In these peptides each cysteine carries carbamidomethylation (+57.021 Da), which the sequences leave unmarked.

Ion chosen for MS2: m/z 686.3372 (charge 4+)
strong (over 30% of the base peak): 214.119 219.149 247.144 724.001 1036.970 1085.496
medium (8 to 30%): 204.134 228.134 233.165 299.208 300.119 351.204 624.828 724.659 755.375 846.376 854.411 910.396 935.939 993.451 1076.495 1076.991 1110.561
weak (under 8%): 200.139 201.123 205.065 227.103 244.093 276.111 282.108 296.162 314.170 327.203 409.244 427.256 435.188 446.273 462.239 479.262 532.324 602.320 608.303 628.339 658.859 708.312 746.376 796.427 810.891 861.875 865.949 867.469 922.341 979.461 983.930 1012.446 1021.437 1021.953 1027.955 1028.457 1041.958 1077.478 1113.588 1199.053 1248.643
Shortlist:
1. VFVGGLPSDYSEQDLRSHFEQFGK, 0.99
Modified residues: none | Elemental formula: C124H180N32O39 | Mass error: +4.1 ppm | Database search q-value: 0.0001 | Source protein: RRM domain-containing protein (sqd-1, Q4W5P0) | Protein positions: 112-135 | Protein's organism: Caenorhabditis elegans
Ions assigned: 204.13: y2 | 214.12: internal VGG | 219.15: a2 | 228.13: internal GGL | 244.09: internal QD | 247.14: b2 | 282.11: internal PSD-18 | 300.12: internal PSD | 327.20: internal VGGL | 351.20: y3 | 462.24: y4-17 | 479.26: y4 | 608.30: y5 | 624.83: y10^2 | 724.00: y18^3 | 746.38: y12^2 | 755.38: y6 | 810.89: y13^2 | 854.41: y14^2 | 935.94: y15^2 | 979.46: y8 | 993.45: y16^2 | 1027.96: y17-18^2 | 1028.46: y17-17^2 | 1036.97: y17^2 | 1076.50: y18-18^2 | 1076.99: y18-17^2 | 1085.50: y18^2 | 1199.05: y21^2 | 1248.64: y10

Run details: The study covers Caenorhabditis elegans and Homo sapiens. Digestion was done with trypsin. Instrument: Q Exactive HF, HCD.